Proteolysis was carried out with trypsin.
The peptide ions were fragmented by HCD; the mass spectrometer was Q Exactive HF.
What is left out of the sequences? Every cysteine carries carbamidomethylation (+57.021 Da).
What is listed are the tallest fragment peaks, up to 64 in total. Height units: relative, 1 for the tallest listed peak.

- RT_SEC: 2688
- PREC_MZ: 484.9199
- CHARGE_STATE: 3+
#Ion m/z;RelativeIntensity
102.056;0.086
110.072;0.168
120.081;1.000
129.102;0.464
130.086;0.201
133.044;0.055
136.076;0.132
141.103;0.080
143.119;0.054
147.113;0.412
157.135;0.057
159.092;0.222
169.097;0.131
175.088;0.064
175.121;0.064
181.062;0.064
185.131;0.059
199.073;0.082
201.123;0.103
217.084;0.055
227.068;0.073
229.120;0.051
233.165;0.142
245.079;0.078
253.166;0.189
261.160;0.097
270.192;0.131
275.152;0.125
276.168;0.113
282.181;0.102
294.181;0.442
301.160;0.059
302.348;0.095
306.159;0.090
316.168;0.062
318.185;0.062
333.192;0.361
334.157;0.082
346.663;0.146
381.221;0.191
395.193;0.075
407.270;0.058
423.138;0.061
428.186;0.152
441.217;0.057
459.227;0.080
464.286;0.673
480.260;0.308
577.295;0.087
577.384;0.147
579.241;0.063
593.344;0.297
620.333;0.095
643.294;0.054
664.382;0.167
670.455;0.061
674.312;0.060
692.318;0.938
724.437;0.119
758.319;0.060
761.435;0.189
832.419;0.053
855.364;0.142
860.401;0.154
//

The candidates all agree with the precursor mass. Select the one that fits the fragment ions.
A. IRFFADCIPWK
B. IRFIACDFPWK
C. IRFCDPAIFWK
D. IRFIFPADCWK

Option C: IRFCDPAIFWK.

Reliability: very high, 99%
Fragment matches:
120.081: immonium F
129.102: y1-H2O
130.086: y1-NH3
133.044: immonium C(cam)
141.103: internal PA-CO
147.113: y1
159.092: immonium W
169.097: internal PA
233.165: internal IF-CO
253.166: b2-NH3
261.160: internal IF
270.192: b2
282.181: internal PAI
306.159: internal FW-CO
316.168: y2-NH3
333.192: y2
334.157: internal FW
346.663: b5++
381.221: y6++
395.193: b6++
480.260: y3
577.295: b4
593.344: y4
664.382: y5
674.312: b5-H2O
692.318: b5
761.435: y6
860.401: b7